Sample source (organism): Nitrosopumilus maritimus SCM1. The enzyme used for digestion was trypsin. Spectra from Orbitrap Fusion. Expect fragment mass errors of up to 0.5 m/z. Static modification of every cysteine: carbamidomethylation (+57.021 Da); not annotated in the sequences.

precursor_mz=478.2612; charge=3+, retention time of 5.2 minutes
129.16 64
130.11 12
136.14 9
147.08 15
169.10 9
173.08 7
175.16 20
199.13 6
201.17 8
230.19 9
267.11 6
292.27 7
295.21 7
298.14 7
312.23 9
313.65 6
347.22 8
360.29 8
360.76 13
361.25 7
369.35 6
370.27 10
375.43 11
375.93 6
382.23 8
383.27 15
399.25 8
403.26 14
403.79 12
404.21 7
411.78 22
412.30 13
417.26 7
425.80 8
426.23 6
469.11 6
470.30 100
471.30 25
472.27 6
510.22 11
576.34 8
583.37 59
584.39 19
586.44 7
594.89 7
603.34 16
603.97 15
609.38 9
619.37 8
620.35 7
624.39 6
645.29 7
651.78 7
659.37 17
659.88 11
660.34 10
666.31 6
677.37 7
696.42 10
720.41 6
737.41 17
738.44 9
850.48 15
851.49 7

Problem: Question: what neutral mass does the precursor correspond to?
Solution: 1431.762 Da, found by subtracting 1.00728 from the m/z and multiplying the difference by 3.

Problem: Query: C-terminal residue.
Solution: Arginine [R].

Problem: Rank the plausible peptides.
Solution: VKHEDQIISAHR
ID confidence: firm, 99%

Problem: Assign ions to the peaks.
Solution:
  175.16 y_1
  312.23 y_2
  383.27 y_3
  470.30 y_4
  583.37 y_5
  292.27 y_5^2+
  696.42 y_6
  603.34 y_10^2+
  609.38 b_5
  737.41 b_6
  369.35 b_6^2+
  850.48 b_7
  425.80 b_7^2+
  295.21 y_2-NH3
  403.79 y_7-H2O^2+
  347.22 b_3-H2O
  720.41 b_6-NH3
  471.30 y_4 isotope
  584.39 y_5 isotope
  738.44 b_6 isotope
  851.49 b_7 isotope

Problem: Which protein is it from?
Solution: N5-carboxyaminoimidazole ribonucleotide mutase (purE, A9A5N2), residues 34 to 45.

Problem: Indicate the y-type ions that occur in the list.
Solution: y1, y2, y3, y4, y5, y6 and y10.

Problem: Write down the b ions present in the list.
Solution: b5, b6 and b7.

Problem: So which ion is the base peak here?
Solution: That peak, m/z 470.30, is y_4: the last 4 residues (SAHR), charge 1+.